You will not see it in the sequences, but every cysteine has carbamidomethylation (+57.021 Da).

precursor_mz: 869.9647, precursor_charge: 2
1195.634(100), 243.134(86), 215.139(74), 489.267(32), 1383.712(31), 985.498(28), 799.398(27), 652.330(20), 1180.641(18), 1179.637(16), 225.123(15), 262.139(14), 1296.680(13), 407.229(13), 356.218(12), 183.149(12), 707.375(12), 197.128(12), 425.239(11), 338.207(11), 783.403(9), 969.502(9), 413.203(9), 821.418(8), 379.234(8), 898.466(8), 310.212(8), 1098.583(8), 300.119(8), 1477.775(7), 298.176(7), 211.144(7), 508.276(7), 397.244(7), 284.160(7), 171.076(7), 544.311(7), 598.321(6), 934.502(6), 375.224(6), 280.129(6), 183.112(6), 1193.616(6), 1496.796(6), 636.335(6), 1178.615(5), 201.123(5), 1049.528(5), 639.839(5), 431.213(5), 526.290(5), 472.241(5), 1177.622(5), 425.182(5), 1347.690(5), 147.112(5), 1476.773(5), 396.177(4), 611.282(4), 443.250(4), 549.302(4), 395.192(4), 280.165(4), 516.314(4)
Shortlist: unknown

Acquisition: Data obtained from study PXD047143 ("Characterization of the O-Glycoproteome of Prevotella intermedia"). The sample analysed here came from Prevotella intermedia ATCC 25611 = DSM 20706. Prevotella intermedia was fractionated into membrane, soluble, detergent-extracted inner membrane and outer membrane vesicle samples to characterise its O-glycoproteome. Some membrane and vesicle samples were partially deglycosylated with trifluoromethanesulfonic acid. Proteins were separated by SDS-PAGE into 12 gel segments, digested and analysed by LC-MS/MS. Experimental condition: strain: ATCC 25611. Digestion enzyme: trypsin. Note that the instrument was Orbitrap Fusion Lumos.